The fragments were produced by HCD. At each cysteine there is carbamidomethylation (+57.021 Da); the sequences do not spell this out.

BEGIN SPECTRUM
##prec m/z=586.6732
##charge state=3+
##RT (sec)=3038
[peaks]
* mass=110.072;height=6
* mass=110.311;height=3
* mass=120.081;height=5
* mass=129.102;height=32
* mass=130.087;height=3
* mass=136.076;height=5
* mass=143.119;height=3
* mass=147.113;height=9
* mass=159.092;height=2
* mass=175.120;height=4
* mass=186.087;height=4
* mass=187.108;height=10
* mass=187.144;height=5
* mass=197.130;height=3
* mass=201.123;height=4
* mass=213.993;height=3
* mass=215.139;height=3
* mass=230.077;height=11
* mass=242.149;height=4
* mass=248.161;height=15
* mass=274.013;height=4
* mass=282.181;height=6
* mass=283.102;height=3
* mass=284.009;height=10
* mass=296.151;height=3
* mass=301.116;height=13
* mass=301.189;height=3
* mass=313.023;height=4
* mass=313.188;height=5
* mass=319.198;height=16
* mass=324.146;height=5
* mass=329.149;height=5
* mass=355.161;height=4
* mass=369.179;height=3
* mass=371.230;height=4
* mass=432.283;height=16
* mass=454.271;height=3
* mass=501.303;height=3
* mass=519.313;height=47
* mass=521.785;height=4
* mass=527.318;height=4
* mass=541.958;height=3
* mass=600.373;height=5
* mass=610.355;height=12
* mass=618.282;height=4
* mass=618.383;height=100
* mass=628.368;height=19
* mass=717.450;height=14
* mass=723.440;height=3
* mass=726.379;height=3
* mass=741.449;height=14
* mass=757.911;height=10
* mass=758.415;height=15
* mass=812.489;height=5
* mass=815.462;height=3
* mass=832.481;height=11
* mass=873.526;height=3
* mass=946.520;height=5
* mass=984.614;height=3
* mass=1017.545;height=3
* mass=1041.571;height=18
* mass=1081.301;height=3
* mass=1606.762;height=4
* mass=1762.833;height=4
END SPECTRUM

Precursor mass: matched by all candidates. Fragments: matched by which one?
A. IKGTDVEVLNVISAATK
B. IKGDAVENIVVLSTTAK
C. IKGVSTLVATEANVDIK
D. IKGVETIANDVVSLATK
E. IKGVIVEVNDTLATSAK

D fits best. Looking at matched b and y ions, we get 3 for A, 2 for B, 1 for C, 15 for D and 1 for E.

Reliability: confident
Peak annotations: y1-18 at 129.102 | y1-17 at 130.087 | y1 at 147.113 | int. AN at 186.087 | int. VS at 187.108 | int. TI-28 at 187.144 | int. TI-18 at 197.130 | int. SL at 201.123 | int. TI at 215.139 | int. ND at 230.077 | y2 at 248.161 | b3-17 at 282.181 | int. AND at 301.116 | y3-18 at 301.189 | y3 at 319.198 | int. NDV at 329.149 | b7^2+ at 371.230 | y4 at 432.283 | y5-18 at 501.303 | y5 at 519.313 | b5 at 527.318 | y6-18 at 600.373 | b6-18 at 610.355 | y6 at 618.383 | b6 at 628.368 | y7 at 717.450 | b7-18 at 723.440 | b7 at 741.449 | b8 at 812.489 | y8-17 at 815.462 | y8 at 832.481 | y9 at 946.520 | b10 at 1041.571